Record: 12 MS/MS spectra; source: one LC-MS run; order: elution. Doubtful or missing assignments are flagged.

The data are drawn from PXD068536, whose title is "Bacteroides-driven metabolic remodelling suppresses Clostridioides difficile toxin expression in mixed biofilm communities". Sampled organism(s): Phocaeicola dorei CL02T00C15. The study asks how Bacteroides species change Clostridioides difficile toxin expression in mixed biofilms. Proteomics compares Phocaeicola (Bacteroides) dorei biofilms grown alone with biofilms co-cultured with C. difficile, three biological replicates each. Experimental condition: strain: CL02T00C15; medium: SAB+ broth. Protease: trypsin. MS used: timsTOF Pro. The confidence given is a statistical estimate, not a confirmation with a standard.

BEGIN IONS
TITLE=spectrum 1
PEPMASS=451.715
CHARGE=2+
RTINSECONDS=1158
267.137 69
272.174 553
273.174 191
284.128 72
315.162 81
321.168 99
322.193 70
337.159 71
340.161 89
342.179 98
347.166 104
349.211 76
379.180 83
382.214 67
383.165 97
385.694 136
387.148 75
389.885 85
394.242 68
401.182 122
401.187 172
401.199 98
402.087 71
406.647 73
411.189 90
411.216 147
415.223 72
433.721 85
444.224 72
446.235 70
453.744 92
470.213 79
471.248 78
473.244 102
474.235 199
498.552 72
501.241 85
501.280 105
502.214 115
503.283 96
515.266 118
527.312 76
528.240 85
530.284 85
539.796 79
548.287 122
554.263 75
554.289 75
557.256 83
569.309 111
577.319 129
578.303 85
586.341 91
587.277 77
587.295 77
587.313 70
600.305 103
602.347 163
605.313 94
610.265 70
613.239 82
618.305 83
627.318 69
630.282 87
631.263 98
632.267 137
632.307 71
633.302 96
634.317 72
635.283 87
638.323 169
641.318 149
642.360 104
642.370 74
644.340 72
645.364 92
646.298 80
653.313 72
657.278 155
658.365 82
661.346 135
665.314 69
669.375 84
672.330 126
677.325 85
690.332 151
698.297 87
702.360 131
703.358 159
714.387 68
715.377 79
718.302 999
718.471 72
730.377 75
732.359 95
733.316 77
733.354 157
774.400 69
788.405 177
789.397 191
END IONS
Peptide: ALSEDDPR (80%)
Fragment assignments: {"y2+": 272.174, "b4+": 401.199, "b6-H2O+": 613.239, "b6+": 631.263, "y6+": 718.302}

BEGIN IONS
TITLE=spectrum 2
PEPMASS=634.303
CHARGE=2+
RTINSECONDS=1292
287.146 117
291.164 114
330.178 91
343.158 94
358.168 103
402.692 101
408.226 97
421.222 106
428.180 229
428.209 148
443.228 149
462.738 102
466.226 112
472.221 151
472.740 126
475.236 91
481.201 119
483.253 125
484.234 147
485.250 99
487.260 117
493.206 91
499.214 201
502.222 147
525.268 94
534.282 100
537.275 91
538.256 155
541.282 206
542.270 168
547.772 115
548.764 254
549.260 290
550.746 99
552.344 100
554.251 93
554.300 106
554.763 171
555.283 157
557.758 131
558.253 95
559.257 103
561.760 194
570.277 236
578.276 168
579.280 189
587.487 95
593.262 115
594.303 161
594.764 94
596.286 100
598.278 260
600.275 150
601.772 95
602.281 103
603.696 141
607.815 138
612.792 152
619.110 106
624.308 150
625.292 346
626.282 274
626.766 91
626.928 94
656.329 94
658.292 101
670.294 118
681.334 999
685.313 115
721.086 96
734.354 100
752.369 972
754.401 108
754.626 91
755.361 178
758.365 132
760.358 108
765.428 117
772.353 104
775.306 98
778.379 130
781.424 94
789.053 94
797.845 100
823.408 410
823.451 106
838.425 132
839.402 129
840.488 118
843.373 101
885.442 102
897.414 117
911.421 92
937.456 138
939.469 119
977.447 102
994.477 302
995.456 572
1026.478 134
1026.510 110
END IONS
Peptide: SSVGNAAGSAYQR (99%)
Formula: C51H82N18O20; Matched intensity: 27%; Bonds covered: 7 of 12
Fragment assignments: {"b5-NH3+": 428.180, "b6-NH3+": 499.214, "y4+": 537.275, "y5+": 624.308, "precursor-H2O++": 625.292, "b8-H2O+": 626.282, "y6+": 681.334, "y7-H2O+": 734.354, "y7+": 752.369, "y8+": 823.408, "y9+": 937.456, "y10-NH3+": 977.447, "y10+": 994.477}

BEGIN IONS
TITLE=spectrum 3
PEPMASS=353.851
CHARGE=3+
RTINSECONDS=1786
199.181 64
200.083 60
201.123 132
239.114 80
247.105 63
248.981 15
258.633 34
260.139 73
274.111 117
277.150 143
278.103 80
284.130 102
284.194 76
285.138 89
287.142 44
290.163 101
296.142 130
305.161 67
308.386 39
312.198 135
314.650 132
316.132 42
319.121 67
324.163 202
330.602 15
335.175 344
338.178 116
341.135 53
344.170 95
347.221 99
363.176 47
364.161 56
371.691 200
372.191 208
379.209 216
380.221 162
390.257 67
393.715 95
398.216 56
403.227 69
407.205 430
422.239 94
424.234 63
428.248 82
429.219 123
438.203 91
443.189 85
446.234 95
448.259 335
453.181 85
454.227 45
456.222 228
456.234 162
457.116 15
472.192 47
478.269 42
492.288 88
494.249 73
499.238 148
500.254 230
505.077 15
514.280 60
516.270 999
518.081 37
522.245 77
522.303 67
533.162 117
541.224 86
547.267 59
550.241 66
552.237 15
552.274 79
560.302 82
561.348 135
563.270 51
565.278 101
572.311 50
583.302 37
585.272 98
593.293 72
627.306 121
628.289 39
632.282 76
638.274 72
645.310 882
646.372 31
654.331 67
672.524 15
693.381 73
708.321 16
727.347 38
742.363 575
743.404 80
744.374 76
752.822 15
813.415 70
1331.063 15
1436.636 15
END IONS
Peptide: VFAPEHGFR (99%)
Formula: C50H70N14O12; Matched intensity: 35%; Bonds covered: 5 of 8
Fragment assignments: {"y4++": 258.633, "y2-NH3+": 305.161, "y5-NH3++": 314.650, "y6-NH3++": 363.176, "internal PEH": 364.161, "y6++": 371.691, "y3+": 379.209, "y7++": 407.205, "y4-NH3+": 499.238, "y4+": 516.270, "y5-H2O+": 627.306, "y5-NH3+": 628.289, "y5+": 645.310, "y6+": 742.363}
Likely co-fragmented peptide: GSIIGMK, 2+, precursor 353.20. Ions: y3+ 335.175, b5+ 428.248, y4+ 448.259, y5+ 561.348

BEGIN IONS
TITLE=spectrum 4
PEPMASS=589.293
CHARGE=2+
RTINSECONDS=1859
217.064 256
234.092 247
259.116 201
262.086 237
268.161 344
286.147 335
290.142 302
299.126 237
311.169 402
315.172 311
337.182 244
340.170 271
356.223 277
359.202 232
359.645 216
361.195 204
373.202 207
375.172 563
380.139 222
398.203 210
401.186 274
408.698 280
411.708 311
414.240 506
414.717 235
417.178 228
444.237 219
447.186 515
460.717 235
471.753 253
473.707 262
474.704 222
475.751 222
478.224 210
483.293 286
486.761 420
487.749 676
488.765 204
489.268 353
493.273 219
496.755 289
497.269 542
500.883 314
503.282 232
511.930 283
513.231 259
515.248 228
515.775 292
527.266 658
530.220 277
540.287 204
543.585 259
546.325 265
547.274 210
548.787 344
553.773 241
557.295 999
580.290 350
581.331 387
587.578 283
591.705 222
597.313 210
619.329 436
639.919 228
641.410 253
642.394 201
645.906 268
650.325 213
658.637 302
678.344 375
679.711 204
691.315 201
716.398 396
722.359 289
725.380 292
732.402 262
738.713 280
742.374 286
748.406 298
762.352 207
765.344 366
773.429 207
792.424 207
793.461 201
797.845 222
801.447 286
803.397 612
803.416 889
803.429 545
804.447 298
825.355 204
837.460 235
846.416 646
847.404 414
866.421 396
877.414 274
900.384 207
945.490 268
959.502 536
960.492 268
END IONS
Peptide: M(+15.99)NISLQNVDK (90%)
Formula: C48H84N14O18S; Matched intensity: 8%; Bonds covered: 3 of 9
Fragment assignments: {"a2+": 234.092, "b2+": 262.086, "b3+": 375.172, "b4-CH4SO+": 398.203, "precursor-H2O++": 580.290, "y6+": 716.398, "y7+": 803.429}

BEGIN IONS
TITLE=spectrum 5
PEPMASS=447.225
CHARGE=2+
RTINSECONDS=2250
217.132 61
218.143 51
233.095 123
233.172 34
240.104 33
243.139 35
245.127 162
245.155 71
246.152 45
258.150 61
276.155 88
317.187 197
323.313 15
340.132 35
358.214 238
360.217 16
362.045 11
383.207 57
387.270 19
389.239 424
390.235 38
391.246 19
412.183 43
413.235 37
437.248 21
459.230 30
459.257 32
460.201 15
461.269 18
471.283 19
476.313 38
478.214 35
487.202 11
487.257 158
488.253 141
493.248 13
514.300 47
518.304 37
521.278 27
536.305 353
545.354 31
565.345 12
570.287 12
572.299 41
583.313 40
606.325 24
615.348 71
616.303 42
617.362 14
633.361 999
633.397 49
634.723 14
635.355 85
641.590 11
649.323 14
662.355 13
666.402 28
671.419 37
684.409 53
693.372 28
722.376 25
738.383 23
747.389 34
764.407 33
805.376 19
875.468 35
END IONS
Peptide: EMPFIEK (99%)
Formula: C41H64N8O12S; Matched intensity: 66%; Bonds covered: 5 of 6
Fragment assignments: {"internal PF-CO": 217.132, "a2+": 233.095, "internal PF": 245.127, "y2-H2O+": 258.150, "y2+": 276.155, "y5++": 317.187, "b3-H2O+": 340.132, "internal PFI": 358.214, "y3+": 389.239, "b4-H2O+": 487.202, "internal PFIE": 487.257, "y4-H2O+": 518.304, "y4+": 536.305, "y5-H2O+": 615.348, "y5+": 633.361, "y6-NH3+": 747.389, "y6+": 764.407}

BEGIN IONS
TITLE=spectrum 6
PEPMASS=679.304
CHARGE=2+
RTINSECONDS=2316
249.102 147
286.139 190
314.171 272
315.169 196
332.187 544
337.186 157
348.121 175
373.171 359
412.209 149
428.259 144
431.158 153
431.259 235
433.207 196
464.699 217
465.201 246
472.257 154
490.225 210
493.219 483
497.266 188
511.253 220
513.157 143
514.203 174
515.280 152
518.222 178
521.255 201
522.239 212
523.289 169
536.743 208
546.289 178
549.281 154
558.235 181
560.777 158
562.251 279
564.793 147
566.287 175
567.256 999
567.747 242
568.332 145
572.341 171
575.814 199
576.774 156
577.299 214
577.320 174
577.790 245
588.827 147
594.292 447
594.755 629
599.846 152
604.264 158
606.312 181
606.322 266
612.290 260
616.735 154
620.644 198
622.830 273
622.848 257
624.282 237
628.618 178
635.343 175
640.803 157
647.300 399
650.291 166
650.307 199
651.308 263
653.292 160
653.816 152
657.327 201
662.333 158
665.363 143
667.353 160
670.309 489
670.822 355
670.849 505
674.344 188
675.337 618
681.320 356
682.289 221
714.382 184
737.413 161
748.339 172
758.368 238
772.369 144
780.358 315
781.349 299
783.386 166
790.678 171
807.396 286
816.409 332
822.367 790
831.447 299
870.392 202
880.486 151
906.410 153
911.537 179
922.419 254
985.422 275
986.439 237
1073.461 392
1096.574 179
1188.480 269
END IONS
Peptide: GLDSYM(+15.99)EDVANK (99%)
Formula: C56H88N14O23S; Matched intensity: 21%; Bonds covered: 7 of 11
Fragment assignments: {"b3+": 286.139, "y3-NH3+": 315.169, "y3+": 332.187, "b4+": 373.171, "y4+": 431.259, "y8++": 493.219, "b5-H2O+": 518.222, "y9++": 536.743, "y5+": 546.289, "precursor-CH4SO++": 647.300, "y6-H2O+": 657.327, "y6+": 675.337, "y7-CH4SO+": 758.368, "y7+": 822.367, "y8+": 985.422}

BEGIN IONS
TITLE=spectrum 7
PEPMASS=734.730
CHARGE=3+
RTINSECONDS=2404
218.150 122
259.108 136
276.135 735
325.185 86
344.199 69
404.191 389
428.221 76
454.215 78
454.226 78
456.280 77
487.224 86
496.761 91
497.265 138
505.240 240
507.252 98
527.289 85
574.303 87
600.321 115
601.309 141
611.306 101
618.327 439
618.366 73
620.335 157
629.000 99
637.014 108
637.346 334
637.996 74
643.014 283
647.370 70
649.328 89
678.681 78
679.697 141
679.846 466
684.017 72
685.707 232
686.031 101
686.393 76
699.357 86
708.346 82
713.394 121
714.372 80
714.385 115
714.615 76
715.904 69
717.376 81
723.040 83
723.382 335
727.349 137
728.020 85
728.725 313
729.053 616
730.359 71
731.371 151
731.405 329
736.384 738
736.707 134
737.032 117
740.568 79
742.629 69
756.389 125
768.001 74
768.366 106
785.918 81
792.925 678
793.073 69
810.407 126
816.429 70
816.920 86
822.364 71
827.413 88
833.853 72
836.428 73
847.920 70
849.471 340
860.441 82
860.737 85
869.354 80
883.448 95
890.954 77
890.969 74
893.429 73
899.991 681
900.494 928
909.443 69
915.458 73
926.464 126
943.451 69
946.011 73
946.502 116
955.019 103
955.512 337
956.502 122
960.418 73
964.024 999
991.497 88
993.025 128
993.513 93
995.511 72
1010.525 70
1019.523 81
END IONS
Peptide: FQQTLILPDDVDKDKIDAK (90%)
Formula: C98H160N24O33; Matched intensity: 59%; Bonds covered: 8 of 18
Fragment assignments: {"y2+": 218.150, "b2-NH3+": 259.108, "b2+": 276.135, "b3+": 404.191, "internal QTLI": 456.280, "b4-H2O+": 487.224, "b4+": 505.240, "b5-H2O+": 600.321, "b5-NH3+": 601.309, "b5+": 618.327, "y17+++": 643.014, "y12++": 679.846, "y18+++": 685.707, "b6-H2O+": 713.394, "b6-NH3+": 714.385, "precursor-H2O+++": 728.725, "precursor-NH3+++": 729.053, "b6+": 731.405, "y13++": 736.384, "y14++": 792.925, "y15++": 849.471, "y16++": 899.991, "y16++ isotope": 900.494, "y17-H2O++": 955.019, "y17-NH3++": 955.512, "y17++": 964.024, "b17++": 993.025, "b18-H2O++": 1019.523}

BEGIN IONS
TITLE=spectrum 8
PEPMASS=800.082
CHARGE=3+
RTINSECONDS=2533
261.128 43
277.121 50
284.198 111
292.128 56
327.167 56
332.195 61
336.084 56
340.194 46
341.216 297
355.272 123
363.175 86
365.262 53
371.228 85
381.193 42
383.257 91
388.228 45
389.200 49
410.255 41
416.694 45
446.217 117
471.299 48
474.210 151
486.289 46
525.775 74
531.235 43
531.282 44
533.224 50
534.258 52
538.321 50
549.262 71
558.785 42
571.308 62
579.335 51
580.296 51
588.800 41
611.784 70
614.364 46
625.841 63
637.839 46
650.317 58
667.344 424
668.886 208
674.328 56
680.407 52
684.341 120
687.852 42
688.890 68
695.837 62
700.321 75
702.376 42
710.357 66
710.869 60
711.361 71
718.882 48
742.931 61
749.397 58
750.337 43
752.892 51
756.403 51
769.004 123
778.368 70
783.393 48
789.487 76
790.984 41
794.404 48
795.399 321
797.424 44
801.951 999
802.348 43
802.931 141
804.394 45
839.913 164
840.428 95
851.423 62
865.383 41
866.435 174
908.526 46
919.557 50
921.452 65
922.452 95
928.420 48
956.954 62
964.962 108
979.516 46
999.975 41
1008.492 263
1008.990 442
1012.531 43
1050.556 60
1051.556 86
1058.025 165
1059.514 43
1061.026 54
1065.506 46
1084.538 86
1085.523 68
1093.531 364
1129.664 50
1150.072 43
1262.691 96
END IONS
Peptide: VIAVSSYGANKEEALAQSFTNAK (99%)
Formula: C105H168N28O36; Matched intensity: 38%; Bonds covered: 14 of 22
Fragment assignments: {"b3+": 284.198, "internal YGA": 292.128, "y3+": 332.195, "b4-H2O+": 365.262, "internal IAVS": 371.228, "y7-H2O++": 389.200, "y10++": 525.775, "y6-NH3+": 650.317, "y6+": 667.344, "b7-H2O+": 702.376, "b14++": 710.357, "y13++": 718.882, "y7-NH3+": 778.368, "precursor-NH3+++": 794.404, "y7+": 795.399, "y16++": 839.913, "y8+": 866.435, "y17++": 921.452, "y18++": 964.962, "y9+": 979.516, "y19-NH3++": 999.975, "y19++": 1008.492, "y19++ isotope": 1008.990, "y10+": 1050.556, "y20++": 1058.025, "y21-H2O++": 1084.538, "y21++": 1093.531, "y22++": 1150.072}

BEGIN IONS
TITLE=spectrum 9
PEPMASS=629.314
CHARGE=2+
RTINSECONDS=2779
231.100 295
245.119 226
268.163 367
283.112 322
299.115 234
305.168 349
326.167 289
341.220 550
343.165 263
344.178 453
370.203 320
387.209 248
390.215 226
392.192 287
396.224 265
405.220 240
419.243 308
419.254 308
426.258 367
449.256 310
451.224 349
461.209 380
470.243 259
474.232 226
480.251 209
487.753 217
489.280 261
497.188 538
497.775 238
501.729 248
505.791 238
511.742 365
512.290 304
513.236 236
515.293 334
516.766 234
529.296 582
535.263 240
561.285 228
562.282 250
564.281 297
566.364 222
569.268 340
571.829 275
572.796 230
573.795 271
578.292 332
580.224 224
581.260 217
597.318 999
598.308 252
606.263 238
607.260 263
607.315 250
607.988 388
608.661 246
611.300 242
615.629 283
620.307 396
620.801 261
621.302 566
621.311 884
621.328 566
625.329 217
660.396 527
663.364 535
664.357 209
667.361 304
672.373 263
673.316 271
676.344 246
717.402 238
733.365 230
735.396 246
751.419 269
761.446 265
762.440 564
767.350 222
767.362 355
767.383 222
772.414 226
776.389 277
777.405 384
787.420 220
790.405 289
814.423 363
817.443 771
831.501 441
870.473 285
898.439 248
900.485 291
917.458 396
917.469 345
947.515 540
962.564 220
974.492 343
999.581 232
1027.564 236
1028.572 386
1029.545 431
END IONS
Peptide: M(+15.99)YWTLELASK (90%)
Formula: C58H88N12O17S; Matched intensity: 14%; Bonds covered: 3 of 9
Fragment assignments: {"a2+": 283.112, "b3+": 497.188, "y5-H2O+": 529.296, "b4-H2O+": 580.224, "precursor-CH4SO++": 597.318, "precursor-H2O++": 620.307, "precursor-NH3++": 620.801, "y6+": 660.396, "y7+": 761.446, "y8+": 947.515}

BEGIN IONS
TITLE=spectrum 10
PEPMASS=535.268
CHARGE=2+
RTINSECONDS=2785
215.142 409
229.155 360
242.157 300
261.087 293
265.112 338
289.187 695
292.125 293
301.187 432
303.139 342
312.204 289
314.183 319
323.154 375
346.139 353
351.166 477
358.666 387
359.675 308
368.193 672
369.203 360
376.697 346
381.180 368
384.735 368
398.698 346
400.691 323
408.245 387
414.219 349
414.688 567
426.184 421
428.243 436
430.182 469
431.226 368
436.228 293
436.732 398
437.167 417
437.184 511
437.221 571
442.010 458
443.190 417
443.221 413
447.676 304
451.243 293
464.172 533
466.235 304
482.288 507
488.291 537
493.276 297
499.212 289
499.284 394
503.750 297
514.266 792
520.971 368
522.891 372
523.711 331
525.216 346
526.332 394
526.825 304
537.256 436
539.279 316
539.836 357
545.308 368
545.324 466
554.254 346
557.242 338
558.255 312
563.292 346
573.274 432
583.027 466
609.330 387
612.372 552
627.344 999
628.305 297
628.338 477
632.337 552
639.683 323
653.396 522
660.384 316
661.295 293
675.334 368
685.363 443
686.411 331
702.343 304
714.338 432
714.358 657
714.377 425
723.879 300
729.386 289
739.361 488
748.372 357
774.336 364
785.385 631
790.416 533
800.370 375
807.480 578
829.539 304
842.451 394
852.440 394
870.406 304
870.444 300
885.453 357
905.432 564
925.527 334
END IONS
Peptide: INLSAQYNF (90%)
Formula: C49H72N12O15; Matched intensity: 8%; Bonds covered: 4 of 8
Fragment assignments: {"b4+": 428.243, "y3+": 443.190, "b5+": 499.284, "b6-H2O+": 609.330, "b6+": 627.344, "b7+": 790.416}

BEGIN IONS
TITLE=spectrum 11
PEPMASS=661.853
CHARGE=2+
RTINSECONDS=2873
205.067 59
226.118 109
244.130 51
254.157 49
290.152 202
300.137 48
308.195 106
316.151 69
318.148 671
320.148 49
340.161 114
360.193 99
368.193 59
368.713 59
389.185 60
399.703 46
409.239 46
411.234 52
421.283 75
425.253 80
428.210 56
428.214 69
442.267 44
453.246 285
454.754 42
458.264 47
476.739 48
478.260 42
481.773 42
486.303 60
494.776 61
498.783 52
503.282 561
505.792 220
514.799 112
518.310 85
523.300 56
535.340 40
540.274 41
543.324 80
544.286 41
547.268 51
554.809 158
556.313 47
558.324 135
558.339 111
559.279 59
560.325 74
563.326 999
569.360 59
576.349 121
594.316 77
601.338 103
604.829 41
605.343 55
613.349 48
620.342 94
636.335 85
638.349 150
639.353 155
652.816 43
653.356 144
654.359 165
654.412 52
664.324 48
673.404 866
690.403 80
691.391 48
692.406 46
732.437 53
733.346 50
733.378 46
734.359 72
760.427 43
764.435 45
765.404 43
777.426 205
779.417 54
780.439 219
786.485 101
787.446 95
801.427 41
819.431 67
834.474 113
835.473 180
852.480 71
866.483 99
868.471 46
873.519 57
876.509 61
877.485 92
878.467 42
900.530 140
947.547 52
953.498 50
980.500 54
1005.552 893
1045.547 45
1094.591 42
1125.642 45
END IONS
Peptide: M(+15.99)GIPQYVLMVR (99%)
Formula: C59H99N15O15S2; Matched intensity: 24%; Bonds covered: 4 of 10
Fragment assignments: {"a3+": 290.152, "b3-H2O+": 300.137, "b3+": 318.148, "y7++": 454.754, "y8++": 503.282, "y4+": 518.310, "y6+": 780.439, "y8+": 1005.552}

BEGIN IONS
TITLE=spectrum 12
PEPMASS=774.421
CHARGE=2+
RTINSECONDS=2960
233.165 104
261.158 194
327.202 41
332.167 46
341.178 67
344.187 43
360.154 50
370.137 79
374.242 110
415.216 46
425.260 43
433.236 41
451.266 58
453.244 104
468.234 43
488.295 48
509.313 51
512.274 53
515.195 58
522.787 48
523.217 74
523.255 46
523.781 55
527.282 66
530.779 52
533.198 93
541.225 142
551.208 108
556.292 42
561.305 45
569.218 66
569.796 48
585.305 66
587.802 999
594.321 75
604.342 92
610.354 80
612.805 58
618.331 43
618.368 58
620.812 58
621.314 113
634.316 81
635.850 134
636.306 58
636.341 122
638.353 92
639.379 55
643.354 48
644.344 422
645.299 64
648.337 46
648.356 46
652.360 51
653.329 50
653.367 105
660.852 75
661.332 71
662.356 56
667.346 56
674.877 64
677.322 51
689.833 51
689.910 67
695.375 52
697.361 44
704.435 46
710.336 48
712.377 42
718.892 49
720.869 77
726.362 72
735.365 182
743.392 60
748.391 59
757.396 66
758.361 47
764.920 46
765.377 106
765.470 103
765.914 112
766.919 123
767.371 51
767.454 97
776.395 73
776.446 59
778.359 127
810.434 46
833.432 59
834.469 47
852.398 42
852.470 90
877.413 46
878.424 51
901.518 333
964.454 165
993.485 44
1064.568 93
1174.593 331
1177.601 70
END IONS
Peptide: FILPISVDETASQK (90%)
Formula: C70H114N16O23; Matched intensity: 32%; Bonds covered: 6 of 13
Fragment assignments: {"a2+": 233.165, "b2+": 261.158, "y3-H2O+": 344.187, "b3+": 374.242, "internal ISVD": 415.216, "y4+": 433.236, "internal PISVD": 512.274, "y11++": 587.802, "y12++": 644.344, "precursor-NH3++": 765.914, "y7+": 778.359, "y8+": 877.413, "y8+ isotope": 878.424, "y9+": 964.454, "y11+": 1174.593}